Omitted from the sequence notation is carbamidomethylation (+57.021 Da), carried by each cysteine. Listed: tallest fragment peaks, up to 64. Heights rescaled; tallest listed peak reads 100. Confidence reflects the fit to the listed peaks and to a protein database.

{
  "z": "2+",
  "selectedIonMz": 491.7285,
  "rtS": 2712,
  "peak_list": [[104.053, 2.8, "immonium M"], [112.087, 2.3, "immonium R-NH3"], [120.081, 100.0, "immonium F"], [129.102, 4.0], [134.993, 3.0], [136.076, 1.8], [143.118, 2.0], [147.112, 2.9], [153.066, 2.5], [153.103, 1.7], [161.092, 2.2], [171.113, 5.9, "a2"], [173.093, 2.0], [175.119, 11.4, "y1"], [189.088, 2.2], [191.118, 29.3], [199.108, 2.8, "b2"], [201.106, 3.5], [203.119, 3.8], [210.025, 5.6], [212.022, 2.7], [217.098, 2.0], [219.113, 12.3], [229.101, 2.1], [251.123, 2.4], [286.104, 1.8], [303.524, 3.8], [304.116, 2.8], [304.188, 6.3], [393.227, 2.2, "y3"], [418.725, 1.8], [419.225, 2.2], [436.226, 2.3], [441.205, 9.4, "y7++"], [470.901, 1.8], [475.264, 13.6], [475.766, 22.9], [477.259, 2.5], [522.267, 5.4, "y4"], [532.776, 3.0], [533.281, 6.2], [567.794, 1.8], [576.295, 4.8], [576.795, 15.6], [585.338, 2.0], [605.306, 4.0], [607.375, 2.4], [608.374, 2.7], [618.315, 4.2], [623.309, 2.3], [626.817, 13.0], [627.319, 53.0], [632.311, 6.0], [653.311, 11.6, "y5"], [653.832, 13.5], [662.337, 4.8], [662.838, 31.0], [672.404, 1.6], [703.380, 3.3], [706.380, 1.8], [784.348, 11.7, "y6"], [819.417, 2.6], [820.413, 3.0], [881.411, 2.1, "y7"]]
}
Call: TPMMEAFR, 99%
PTMs: none | Precursor error: +1.3 ppm | Intensity explained: 34% | Bond coverage: 6 of 7 | Observed mass: 981.442 Da | Residues the ladder does not order: A6-F7

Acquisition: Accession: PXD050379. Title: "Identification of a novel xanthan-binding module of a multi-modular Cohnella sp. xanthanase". Organism: Cohnella sp. Sample details: strain: 56 VKM B-36720; genome: JAZDQE000000000; material: culture supernatant (secretome); extract: in-gel tryptic digest. The enzyme used for digestion was trypsin. Measured on Q Exactive HF (HCD).